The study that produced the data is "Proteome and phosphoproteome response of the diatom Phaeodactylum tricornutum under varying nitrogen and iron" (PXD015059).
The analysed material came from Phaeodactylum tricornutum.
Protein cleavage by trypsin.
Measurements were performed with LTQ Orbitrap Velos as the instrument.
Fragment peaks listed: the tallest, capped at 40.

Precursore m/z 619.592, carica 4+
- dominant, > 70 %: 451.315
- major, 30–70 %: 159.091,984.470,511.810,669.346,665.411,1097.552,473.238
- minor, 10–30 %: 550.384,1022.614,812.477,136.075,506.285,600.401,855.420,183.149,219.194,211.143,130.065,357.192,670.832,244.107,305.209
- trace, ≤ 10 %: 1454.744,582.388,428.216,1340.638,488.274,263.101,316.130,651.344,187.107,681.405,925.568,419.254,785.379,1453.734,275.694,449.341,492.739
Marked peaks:
- 136.08: immonium Y
- 159.09: immonium W
- 183.15: int(LP-CO)
- 211.14: int(LP)
- 244.11: int(WG)
- 263.10: int(FD)
- 275.69: y2++
- 305.21: cleaved tag
- 316.13: int(WE)
- 357.19: int(LWG)
- 419.25: b1
- 451.32: y1
- 473.24: int(PLFD)
- 488.27: b2-H2O
- 506.29: b2
- 511.81: y6++
- 550.38: y2
- 651.34: b3-H2O
- 665.41: y3
- 669.35: b3
- 812.48: y4
- 855.42: b4
- 925.57: y5
- 984.47: b5
- 1022.61: y6
- 1097.55: b6
- 1340.64: b8
- 1453.73: b9
- 1454.74: b9 isotope
Assignment: (itraq8)-NSYWELWGLPLFDVK(itraq8) 99%
Mods: an iTRAQ 8-plex tag on the N-terminus and an iTRAQ 8-plex tag on K15; Molecular formula: C106[13C]14H175N25[15N]2O29; Bond coverage: 13 of 14; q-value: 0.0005; Source protein: Multifunctional fusion protein (rbcS, A0T0E2); Location: 45-59; Protein's organism: Phaeodactylum tricornutum; Measured neutral mass: 2474.339 Da